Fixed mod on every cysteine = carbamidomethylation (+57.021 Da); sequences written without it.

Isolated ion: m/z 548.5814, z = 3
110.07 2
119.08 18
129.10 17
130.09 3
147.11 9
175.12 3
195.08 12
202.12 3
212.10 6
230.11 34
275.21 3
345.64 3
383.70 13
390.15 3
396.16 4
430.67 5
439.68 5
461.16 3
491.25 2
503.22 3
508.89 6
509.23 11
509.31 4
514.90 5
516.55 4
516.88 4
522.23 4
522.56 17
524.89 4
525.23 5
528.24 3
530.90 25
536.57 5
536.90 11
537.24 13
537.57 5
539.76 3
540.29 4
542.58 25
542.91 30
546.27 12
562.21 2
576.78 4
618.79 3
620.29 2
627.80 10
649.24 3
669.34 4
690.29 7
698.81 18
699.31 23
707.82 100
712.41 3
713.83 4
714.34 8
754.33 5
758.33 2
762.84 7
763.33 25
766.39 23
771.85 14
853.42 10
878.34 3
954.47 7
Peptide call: TQCYHTSPCSFKK - 0.99
Chemical formula: C70H106N20O22S2; Calculated monoisotopic mass: 1642.7232 Da; Precursor mass error: -0.5 ppm; Intensity explained: 69%; Stretches of unproven order: S10-F11
Ion assignments: y1 147.11; y2 275.21; y4 509.31; y5 669.34; y6 766.39; y6²⁺ 383.70; y7 853.42; y8 954.47; y9²⁺ 546.27; y10²⁺ 627.80; y11²⁺ 707.82; y12²⁺ 771.85; y12³⁺ 514.90; b2 230.11; b3 390.15; b5²⁺ 345.64; b6²⁺ 396.16; b7 878.34; b7²⁺ 439.68; y1-H2O 129.10; y1-NH3 130.09; y10-H2O²⁺ 618.79; y11-H2O²⁺ 698.81; y11-NH3²⁺ 699.31; y12-H2O²⁺ 762.84; y12-NH3²⁺ 763.33; b2-H2O 212.10; b7-H2O²⁺ 430.67; a2 202.12; p-H2O³⁺ 542.58; CYH internal 461.16; CYHT internal 562.21; PCSFK internal 620.29; Imm-H 110.07; p-H2O³⁺ 13C 542.91

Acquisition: Recorded for this sample: run type: standard. Note that fragmentation was by HCD. The peptides are synthetic standards.